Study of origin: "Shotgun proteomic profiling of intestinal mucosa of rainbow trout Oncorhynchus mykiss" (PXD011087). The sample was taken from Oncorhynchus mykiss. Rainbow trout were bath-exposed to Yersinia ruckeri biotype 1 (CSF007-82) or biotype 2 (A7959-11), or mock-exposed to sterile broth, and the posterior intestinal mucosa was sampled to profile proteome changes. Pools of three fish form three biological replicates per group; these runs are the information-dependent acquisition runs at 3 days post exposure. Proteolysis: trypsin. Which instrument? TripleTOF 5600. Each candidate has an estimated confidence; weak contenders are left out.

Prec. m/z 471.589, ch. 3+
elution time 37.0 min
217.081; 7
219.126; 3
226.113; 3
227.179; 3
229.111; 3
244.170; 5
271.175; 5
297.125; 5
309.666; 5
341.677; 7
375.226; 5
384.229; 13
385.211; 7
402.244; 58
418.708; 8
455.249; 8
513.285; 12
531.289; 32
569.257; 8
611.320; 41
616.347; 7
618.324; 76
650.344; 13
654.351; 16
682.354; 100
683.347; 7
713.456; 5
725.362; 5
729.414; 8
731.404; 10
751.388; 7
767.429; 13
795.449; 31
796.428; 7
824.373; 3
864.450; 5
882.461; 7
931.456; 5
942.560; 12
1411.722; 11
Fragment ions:
402.244	y4
531.289	y5
618.324	y6
309.666	y6^2
731.404	y7
650.344	y12^2
611.320	b5
682.354	b6
341.677	b6^2
795.449	b7
882.461	b8
271.175	y2-NH3
513.285	y5-H2O
864.450	b8-H2O
217.081	internal-SE
Leading candidate: IDRPEAISEGGLR, probability 99%
Molecular formula: C59H101N19O21
Intensity explained: 70%
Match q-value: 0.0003
Neutral mass: 1411.745 Da
Order not fixed by the main ion series: D2-E5, G10-R13